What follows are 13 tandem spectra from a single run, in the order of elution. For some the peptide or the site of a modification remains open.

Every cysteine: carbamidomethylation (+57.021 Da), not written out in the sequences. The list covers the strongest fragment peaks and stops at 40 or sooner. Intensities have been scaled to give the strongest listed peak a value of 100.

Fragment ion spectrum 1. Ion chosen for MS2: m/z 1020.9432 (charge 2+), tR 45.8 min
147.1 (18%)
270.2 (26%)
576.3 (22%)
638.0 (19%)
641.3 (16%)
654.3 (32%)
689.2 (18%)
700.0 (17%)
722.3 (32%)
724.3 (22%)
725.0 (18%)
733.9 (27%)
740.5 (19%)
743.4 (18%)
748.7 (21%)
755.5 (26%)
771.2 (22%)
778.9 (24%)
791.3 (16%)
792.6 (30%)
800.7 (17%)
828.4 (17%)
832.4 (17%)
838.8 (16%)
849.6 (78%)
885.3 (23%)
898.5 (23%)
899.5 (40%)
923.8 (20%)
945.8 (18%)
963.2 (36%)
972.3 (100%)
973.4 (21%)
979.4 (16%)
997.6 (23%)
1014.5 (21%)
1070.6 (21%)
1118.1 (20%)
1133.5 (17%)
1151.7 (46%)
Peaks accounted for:
755.5  y6
997.6  y9
792.6  b8
899.5  y9-H3PO4
1014.5  y10-H3PO4
1151.7  y11-H3PO4
885.3  y17-H3PO4++
270.2  b3-H2O
849.6  b17-H3PO4++
147.1  y1 or a2
972.3  precursor-H3PO4++
Call: SSISNTSDHDGANRAS(+79.97)DVK
Conf.: 0.99
PTMs: phosphorylation on S16
Calculated mass: 2039.8546 Da
Share of listed intensity explained: 42%
Protein: Uncharacterized protein YMR295C (YMR295C, Q03559)
Neutral mass: 2039.872 Da

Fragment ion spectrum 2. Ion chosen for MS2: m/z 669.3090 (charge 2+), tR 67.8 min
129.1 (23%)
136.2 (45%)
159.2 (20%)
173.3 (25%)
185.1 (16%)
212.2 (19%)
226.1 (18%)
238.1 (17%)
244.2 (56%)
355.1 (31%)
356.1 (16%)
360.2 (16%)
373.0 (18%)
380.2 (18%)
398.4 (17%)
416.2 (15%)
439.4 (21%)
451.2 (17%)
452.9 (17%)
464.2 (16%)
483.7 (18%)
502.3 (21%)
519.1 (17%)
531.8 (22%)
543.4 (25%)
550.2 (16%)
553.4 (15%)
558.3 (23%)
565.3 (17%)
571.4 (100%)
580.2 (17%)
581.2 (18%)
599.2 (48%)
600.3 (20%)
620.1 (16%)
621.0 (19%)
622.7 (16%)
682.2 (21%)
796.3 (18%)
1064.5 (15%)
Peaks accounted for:
244.2  y2
373.0  y3
502.3  y4
599.2  y5
1064.5  y9
173.3  b2
558.3  b6
129.1  y1-H2O
226.1  y2-H2O
355.1  y3-H2O
581.2  y5-H2O
682.2  y6-H3PO4
796.3  y7-H3PO4
416.2  a5
600.3  y5 13C
Call: ATTGLNT(+79.97)PEEPK
Conf.: 0.99
PTMs: phosphorylation on T7
Calculated mass: 1336.5912 Da
Share of listed intensity explained: 40%
Protein: DUB-associated factor 1 (DUF1, Q99247)
Neutral mass: 1336.603 Da

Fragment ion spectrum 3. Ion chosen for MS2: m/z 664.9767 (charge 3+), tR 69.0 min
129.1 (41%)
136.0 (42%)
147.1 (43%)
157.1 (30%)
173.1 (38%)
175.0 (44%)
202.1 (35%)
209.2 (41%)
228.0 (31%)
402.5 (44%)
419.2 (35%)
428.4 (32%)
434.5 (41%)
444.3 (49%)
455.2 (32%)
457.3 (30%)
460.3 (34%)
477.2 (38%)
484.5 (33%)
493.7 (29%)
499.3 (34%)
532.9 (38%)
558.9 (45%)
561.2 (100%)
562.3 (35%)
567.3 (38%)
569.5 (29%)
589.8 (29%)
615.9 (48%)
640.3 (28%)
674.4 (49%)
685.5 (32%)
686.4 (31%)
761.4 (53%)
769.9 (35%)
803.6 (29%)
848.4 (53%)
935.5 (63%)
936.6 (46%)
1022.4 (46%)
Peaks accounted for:
175.0  y1
460.3  y4
561.2  y5
674.4  y6
761.4  y7
848.4  y8
935.5  y9
1022.4  y10
228.0  b2
157.1  y1-H2O
129.1  a1
562.3  y5 13C
936.6  y9 13C
Call: RASSS(+79.97)SNNSSSSSITTALR
Conf.: 0.25
Lower-ranked matches: RAS(+79.97)SSSNNSSSSSITTALR (0.25); RASSSS(+79.97)NNSSSSSITTALR (0.20); RASS(+79.97)SSNNSSSSSITTALR (0.20)
The peaks do not settle the modification site.
Protein: Serine/threonine-protein kinase STE20 (STE20, Q03497)
Neutral mass: 1991.908 Da

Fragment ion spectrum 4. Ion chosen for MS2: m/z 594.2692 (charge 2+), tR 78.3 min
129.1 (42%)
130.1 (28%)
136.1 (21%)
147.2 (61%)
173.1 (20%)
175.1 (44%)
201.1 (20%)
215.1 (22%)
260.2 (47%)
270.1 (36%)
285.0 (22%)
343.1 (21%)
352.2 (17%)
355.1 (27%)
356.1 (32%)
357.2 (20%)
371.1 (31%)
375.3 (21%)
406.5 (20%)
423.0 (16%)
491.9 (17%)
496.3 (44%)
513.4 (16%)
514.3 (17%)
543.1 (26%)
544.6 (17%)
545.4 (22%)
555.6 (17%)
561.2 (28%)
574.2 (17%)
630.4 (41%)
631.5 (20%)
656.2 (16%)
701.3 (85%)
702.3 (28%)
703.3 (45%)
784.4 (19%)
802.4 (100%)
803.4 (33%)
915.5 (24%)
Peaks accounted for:
147.2  y1
375.3  y3
561.2  y5
175.1  b2
129.1  y1-H2O
630.4  y6-H3PO4
701.3  y7-H3PO4
802.4  y8-H3PO4
915.5  y9-H3PO4
270.1  b3-H2O
371.1  b4-H2O
260.2  y2 or a3
545.4  precursor-H3PO4++
631.5  y6-H3PO4 13C
702.3  y7-H3PO4 13C
803.4  y8-H3PO4 13C
Call: SSLTAS(+79.97)ADDLK
Conf.: 0.95
PTMs: phosphorylation on S6
Calculated mass: 1186.5119 Da
Share of listed intensity explained: 55%
Protein: Vacuolar import and degradation protein 27 (VID27, P40157)
Neutral mass: 1186.524 Da

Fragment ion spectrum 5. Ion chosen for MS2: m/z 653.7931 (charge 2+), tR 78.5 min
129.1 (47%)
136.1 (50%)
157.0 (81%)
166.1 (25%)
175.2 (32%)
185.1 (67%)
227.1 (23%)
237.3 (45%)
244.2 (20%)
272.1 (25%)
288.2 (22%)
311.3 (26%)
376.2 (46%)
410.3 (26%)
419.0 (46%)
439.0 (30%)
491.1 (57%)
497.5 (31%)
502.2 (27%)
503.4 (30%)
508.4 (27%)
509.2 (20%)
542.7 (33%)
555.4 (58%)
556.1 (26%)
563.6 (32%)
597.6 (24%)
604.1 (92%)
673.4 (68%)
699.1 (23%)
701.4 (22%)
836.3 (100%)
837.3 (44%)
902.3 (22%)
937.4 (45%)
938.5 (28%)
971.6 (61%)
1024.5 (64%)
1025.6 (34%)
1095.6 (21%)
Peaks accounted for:
175.2  y1
376.2  y3
491.1  y4
604.1  y5
597.6  y10++
185.1  b2
272.1  b3
673.4  y6-H3PO4
836.3  y7-H3PO4
937.4  y8-H3PO4
1024.5  y9-H3PO4
1095.6  y10-H3PO4
244.2  a3
157.0  a2 or y1-H2O
136.1  imm Y
837.3  y7-H3PO4 13C
938.5  y8-H3PO4 13C
1025.6  y9-H3PO4 13C
Call: LASTYS(+79.97)IDNSR
Conf.: 0.95
PTMs: phosphorylation on S6
Calculated mass: 1305.5602 Da
Share of listed intensity explained: 56%
Protein: Protein SUR7 (SUR7, P54003)
Neutral mass: 1305.572 Da

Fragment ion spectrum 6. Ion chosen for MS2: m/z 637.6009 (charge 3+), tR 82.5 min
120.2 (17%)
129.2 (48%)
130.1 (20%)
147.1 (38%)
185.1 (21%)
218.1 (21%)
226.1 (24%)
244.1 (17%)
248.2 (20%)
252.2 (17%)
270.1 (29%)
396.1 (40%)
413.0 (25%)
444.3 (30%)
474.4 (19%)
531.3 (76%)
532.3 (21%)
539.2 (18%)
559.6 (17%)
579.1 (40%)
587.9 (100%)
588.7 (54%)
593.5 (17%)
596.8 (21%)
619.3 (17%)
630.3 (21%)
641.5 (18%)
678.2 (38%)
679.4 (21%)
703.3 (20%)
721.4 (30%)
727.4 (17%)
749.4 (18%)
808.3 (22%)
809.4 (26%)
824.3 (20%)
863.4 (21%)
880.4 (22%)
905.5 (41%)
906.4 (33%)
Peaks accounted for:
444.3  y4
531.3  y5
678.2  y6
749.4  y7
863.4  y8
244.1  b2
226.1  b2-H2O
129.2  a1
120.2  imm F
532.3  y5 13C
679.4  y6 13C
Call: RSST(+79.97)PET(+79.97)ENAFSATPR
Conf.: 0.25
Lower-ranked matches: RSS(+79.97)T(+79.97)PETENAFSATPR (0.25); RS(+79.97)ST(+79.97)PETENAFSATPR (0.15); RSS(+79.97)TPET(+79.97)ENAFSATPR (0.10)
The peaks do not settle the modification site.
Neutral mass: 1909.781 Da

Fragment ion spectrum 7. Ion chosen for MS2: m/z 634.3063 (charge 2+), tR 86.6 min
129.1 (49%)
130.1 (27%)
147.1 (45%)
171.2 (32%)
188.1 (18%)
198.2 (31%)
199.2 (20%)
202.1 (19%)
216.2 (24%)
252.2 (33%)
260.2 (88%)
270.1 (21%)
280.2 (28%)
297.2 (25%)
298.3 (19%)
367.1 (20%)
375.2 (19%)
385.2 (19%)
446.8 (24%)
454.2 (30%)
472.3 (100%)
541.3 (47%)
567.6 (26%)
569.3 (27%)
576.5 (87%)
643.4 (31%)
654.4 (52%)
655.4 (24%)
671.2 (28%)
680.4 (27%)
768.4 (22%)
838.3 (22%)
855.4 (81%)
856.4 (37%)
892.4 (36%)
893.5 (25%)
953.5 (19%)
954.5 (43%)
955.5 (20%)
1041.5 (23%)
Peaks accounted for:
147.1  y1
260.2  y2
375.2  y3
472.3  y4
953.5  y8
216.2  b2
129.1  y1-H2O
541.3  y5-H3PO4
654.4  y6-H3PO4
768.4  y7-H3PO4
855.4  y8-H3PO4
954.5  y9-H3PO4
1041.5  y10-H3PO4
198.2  b2-H2O
297.2  b3-H2O
385.2  b4-NH3
188.1  a2
655.4  y6-H3PO4 13C
856.4  y8-H3PO4 13C
955.5  y9-H3PO4 13C
Call: QSVSNLS(+79.97)PDLK
Conf.: 0.99
PTMs: phosphorylation on S7
Calculated mass: 1266.5857 Da
Share of listed intensity explained: 57%
Protein: Kinetochore-associated protein DSN1 (DSN1, P40568)
Neutral mass: 1266.598 Da

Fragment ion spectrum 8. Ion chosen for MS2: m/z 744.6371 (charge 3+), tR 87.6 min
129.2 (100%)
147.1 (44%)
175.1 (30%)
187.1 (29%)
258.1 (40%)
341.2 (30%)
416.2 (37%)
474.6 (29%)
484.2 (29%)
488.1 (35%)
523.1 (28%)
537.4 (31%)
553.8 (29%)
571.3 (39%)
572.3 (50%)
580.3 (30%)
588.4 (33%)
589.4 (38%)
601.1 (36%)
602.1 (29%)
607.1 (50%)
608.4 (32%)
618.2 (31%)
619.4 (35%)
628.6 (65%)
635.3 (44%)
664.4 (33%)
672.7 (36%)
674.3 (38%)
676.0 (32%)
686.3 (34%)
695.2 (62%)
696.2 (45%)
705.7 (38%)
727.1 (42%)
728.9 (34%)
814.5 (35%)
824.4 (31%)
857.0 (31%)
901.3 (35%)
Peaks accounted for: none made
Call: no reliable match
Neutral mass: 2230.889 Da

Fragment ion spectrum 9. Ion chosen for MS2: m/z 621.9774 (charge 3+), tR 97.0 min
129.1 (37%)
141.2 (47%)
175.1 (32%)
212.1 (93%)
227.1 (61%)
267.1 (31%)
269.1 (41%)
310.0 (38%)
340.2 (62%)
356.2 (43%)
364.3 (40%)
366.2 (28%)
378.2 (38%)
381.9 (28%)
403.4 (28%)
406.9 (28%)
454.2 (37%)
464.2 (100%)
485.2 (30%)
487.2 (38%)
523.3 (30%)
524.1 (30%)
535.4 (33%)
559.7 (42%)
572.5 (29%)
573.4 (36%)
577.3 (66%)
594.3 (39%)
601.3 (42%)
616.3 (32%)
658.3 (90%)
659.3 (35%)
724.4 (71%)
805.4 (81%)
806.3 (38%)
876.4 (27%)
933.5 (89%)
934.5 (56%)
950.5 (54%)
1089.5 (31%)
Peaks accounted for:
175.1  y1
464.2  y4
577.3  y5
724.4  y6
950.5  y8
559.7  y9++
523.3  b5
141.2  a2
269.1  a3
616.3  precursor-H2O+++
Call: APQIIHSS(+79.97)PEFITSTR
Conf.: 0.70
Lower-ranked matches: APQIIHS(+79.97)SPEFITSTR (0.15)
The peaks do not settle the modification site.
Protein: Nutrient and stress factor 1 (USV1, Q12132)
Neutral mass: 1862.910 Da

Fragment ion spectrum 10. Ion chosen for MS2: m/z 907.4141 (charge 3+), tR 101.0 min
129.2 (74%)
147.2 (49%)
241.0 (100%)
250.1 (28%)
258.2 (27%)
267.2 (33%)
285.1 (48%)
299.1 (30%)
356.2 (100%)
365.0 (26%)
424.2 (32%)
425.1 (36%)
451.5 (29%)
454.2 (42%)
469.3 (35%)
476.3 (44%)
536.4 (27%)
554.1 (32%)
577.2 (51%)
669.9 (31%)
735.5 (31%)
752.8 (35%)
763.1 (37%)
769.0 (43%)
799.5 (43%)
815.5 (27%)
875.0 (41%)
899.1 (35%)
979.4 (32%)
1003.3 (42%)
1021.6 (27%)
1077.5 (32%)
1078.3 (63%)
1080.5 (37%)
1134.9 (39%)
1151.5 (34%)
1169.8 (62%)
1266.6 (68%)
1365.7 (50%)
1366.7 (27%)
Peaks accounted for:
147.2  y1
476.3  y4
735.5  y7
979.4  y9
1080.5  y10
1151.5  y11
1266.6  y12
1365.7  y13
899.1  y17++
1077.5  y20++
1169.8  y22++
454.2  b4
129.2  y1-H2O
258.2  y2-H2O
285.1  b3-H3PO4
365.0  b3-H2O
356.2  b4-H3PO4
469.3  b5-H3PO4
241.0  a2
875.0  precursor-H3PO4+++
1366.7  y13 13C
Call: ST(+79.97)NALLEDDSTKVDATDESATSLEK
Conf.: 0.55
Lower-ranked matches: S(+79.97)TNALLEDDSTKVDATDESATSLEK (0.45)
The peaks do not settle the modification site.
Protein: Rho-type GTPase-activating protein 2 (RGA2, Q06407)
Neutral mass: 2719.220 Da

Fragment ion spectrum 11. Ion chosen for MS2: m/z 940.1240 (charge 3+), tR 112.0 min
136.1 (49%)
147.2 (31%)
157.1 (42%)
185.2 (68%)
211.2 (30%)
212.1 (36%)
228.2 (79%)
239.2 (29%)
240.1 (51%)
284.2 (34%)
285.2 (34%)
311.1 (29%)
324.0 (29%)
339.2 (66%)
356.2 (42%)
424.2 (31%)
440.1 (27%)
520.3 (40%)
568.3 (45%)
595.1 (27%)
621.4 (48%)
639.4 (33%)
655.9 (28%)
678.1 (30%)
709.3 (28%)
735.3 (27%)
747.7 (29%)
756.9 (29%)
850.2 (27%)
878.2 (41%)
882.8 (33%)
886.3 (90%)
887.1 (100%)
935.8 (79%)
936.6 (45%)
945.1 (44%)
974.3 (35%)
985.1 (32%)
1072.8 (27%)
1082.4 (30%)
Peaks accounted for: none made
Call: no reliable match
Neutral mass: 2817.350 Da

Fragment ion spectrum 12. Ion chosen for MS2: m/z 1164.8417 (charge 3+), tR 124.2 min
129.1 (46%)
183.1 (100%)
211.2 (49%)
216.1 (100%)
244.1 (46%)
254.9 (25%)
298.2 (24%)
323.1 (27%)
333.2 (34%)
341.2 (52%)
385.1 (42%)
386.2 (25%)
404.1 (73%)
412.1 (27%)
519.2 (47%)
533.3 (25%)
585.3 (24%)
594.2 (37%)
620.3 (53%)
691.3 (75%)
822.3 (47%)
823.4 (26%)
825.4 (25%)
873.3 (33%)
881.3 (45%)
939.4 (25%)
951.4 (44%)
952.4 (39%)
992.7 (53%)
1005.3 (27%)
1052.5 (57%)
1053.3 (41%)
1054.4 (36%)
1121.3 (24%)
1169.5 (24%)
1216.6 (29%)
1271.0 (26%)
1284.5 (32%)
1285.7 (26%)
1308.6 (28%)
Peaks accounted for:
333.2  y3
404.1  y4
519.2  y5
620.3  y6
691.3  y7
822.3  y8
412.1  y8++
951.4  y9
1052.5  y10
244.1  b2
341.2  b3
1284.5  y12-H3PO4
323.1  b3-H2O
216.1  a2
823.4  y8 13C
1285.7  y12-H3PO4 13C
Call: NEPISNSLYSAIKDNEDGYS(+79.97)YTEMATDASAR
Conf.: 0.55
Lower-ranked matches: NEPISNSLYS(+79.97)AIKDNEDGYSYTEMATDASAR (0.15); NEPISNS(+79.97)LYSAIKDNEDGYSYTEMATDASAR (0.10); NEPIS(+79.97)NSLYSAIKDNEDGYSYTEMATDASAR (0.05)
The peaks do not settle the modification site.
Protein: Polyamine transporter 4 (TPO4, Q12256)
Neutral mass: 3491.503 Da

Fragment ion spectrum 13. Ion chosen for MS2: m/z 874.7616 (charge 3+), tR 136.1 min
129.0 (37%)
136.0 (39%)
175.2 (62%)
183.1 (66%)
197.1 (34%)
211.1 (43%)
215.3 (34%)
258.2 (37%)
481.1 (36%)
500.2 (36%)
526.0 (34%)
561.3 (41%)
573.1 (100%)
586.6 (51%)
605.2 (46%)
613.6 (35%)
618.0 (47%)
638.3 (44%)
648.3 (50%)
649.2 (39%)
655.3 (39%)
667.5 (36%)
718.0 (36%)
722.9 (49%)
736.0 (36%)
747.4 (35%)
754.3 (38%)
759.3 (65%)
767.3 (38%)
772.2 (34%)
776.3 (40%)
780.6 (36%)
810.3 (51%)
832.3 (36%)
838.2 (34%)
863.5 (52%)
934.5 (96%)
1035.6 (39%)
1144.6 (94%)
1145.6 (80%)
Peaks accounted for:
175.2  y1
561.3  y5
648.3  y6
776.3  y7
863.5  y8
934.5  y9
1144.6  y11
136.0  imm Y
1145.6  y11 13C
Call: TYS(+79.97)FSSSVSGNAPLPLASQSSLVSR
Conf.: 0.20
Lower-ranked matches: TYSFS(+79.97)SSVSGNAPLPLASQSSLVSR (0.15); TYSFSSSVS(+79.97)GNAPLPLASQSSLVSR (0.15); T(+79.97)YSFSSSVSGNAPLPLASQSSLVSR (0.15)
The peaks do not settle the modification site.
Neutral mass: 2621.263 Da

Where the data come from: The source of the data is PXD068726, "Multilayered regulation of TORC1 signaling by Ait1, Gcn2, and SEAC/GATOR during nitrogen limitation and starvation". Sample origin: Saccharomyces cerevisiae. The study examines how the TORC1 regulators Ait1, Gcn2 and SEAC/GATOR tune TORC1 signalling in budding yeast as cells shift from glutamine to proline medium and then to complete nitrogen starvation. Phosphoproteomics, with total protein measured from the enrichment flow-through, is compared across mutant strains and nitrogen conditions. Digestion: trypsin. The instrument was Orbitrap Fusion Lumos. Fragment m/z values are accurate only to about 0.5.